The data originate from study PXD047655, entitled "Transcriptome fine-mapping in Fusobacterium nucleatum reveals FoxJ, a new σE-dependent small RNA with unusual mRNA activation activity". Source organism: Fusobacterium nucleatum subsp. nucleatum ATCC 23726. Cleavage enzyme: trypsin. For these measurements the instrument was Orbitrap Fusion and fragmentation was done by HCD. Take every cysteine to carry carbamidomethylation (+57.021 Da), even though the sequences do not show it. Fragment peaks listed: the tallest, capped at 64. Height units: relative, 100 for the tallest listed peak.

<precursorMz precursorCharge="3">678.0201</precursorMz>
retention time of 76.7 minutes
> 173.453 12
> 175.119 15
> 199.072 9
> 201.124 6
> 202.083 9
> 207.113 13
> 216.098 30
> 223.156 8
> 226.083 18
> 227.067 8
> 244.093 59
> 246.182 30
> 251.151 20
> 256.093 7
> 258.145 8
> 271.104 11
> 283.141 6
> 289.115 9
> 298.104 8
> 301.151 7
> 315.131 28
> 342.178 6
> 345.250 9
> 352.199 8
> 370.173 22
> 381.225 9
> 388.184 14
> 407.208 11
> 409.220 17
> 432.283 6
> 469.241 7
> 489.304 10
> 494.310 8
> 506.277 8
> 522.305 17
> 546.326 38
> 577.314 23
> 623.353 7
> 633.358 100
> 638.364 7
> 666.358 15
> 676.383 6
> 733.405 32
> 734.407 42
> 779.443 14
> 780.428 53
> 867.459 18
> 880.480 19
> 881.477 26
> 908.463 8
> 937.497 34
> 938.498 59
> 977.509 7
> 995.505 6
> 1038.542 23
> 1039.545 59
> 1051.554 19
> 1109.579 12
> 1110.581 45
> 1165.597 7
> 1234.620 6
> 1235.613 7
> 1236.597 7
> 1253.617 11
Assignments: 202.08 = int SGG, 246.18 = y2, 258.15 = b3, 289.12 = int SGGS, 301.15 = int GGSV, 345.25 = y3, 352.20 = int TLH, 409.22 = int GTLH, 432.28 = y4, 489.30 = y5, 546.33 = y6, 633.36 = y7, 638.36 = a7, 666.36 = b7, 779.44 = b8, 780.43 = y8, 867.46 = y9, 1051.55 = b11, 1165.60 = b12, 1234.62 = b13-18, 1235.61 = b13-17, 1236.60 = y13-17, 1253.62 = y13
Best candidate: SGLGTLHLTGNNSFSGGSVVK
Confidence: very strong
Not ruled out: none in contention
Theoretical neutral mass: 2031.0385 Da; Matched intensity: 35%; Bonds covered: 12 of 20; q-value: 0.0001; Protein: Peptidase S8/S53 domain-containing protein (HMPREF0397_0469, D5RB84); Protein positions: 538-558; Species: Fusobacterium nucleatum; Precursor neutral mass: 2031.038 Da